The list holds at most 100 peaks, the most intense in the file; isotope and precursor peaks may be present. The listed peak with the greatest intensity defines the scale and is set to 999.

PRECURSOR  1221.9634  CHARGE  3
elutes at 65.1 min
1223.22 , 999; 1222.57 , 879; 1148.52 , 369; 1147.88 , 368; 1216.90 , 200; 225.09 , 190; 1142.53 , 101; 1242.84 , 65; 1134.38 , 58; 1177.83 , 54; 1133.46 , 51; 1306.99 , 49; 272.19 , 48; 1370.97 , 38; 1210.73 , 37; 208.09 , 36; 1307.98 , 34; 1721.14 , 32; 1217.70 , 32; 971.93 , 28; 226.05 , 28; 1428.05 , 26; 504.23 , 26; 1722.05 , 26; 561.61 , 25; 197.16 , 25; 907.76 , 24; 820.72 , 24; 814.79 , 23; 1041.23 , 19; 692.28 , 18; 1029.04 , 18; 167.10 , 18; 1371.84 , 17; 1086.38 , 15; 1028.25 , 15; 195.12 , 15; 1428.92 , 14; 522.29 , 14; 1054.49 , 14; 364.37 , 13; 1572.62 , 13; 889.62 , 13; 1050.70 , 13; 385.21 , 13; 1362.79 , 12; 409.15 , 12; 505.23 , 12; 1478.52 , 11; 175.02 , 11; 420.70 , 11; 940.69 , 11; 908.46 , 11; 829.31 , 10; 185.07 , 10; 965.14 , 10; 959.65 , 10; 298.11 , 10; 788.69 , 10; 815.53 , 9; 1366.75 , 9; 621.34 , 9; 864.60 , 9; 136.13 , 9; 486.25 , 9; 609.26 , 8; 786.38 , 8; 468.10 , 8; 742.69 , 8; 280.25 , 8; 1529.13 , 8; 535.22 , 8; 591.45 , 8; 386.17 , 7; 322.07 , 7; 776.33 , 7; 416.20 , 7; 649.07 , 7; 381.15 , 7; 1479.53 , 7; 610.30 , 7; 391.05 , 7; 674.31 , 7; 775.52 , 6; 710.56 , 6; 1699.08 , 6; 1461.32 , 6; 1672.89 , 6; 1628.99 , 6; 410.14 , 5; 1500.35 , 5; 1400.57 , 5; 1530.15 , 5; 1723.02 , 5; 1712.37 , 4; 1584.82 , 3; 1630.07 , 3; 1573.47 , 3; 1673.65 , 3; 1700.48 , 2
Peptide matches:
1. SHPSLSTTNQQMSPIIQSVGSTSSSPALLGIREPR (99%)
Mods: none | Theoretical neutral mass: 3662.8686 Da | Backbone bonds with an ion: 9 of 34 | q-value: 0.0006 | Protein's organism: Mus musculus | Observed mass: 3662.868 Da | Stretches of unproven order: S1-H2, P3-S4, T7-S13, P14-I15, I16-L29, G30-E33
Labelled peaks: 175.02 -> y1, 197.16 -> a2, 208.09 -> b2-17, 225.09 -> b2, 272.19 -> y2, 364.37 -> y6^2, 409.15 -> b4, 504.23 -> b5-18, 522.29 -> b5, 609.26 -> b6, 1028.25 -> y20^2, 1133.46 -> y22^2

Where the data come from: The sample derives from Mus musculus. Conditions of this sample: strain: TX1072 female embryonic stem cell line or derived clone; material: embryonic stem cell nuclear extract; extract: anti-FLAG immunoprecipitation, on-bead digest. Proteins were proteolysed with trypsin. These are HCD spectra acquired on Orbitrap Fusion. Fragment masses are of low resolution, good to about 0.5 m/z.